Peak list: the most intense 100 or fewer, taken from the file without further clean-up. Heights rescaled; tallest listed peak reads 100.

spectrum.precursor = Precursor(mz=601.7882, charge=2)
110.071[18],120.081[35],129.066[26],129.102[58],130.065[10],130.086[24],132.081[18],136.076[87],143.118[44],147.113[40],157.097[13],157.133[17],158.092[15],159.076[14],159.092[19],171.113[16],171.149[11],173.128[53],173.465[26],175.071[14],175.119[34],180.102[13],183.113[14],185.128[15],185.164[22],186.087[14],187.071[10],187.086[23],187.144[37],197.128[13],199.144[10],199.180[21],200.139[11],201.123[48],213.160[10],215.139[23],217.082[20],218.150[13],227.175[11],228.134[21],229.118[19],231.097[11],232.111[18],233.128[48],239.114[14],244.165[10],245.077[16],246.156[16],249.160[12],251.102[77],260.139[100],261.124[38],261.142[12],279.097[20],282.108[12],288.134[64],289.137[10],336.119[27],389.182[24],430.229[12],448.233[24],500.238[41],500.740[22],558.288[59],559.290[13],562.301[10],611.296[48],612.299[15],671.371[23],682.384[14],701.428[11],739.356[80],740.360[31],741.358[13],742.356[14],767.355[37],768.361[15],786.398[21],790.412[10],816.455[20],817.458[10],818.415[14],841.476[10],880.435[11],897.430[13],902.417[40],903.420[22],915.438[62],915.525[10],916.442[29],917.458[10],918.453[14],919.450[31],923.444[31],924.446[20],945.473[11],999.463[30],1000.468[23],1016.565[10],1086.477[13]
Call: TWEDLPENAK (confident)
Modified residues: none
Theoretical neutral mass: 1201.5615 Da
Mass error: +0.3 ppm
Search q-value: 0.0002
Precursor neutral mass: 1201.562 Da
Identified fragments: 129.102 (y1-H2O); 130.086 (y1-NH3); 147.113 (y1); 159.092 (immonium W); 200.139 (y2-H2O); 201.123 (y2-NH3); 218.150 (y2); 260.139 (a2); 261.142 (a2 isotope); 288.134 (b2); 289.137 (b2 isotope); 389.182 (a3); 558.288 (y5); 559.290 (y5 isotope); 671.371 (y6); 786.398 (y7); 897.430 (y8-H2O); 915.438 (y8); 916.442 (y8 isotope)

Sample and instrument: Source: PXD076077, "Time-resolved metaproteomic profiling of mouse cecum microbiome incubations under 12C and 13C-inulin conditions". Cecal microbial cells incubated anaerobically at 37 °C in 10-fold diluted Gifu medium with 4 g/l inulin or U-13C-inulin; proteins trypsin-digested; label-free DDA LC-MS/MS on Orbitrap Fusion. The proteins were cleaved with trypsin. MS2 spectra: HCD, acquired on Orbitrap Fusion.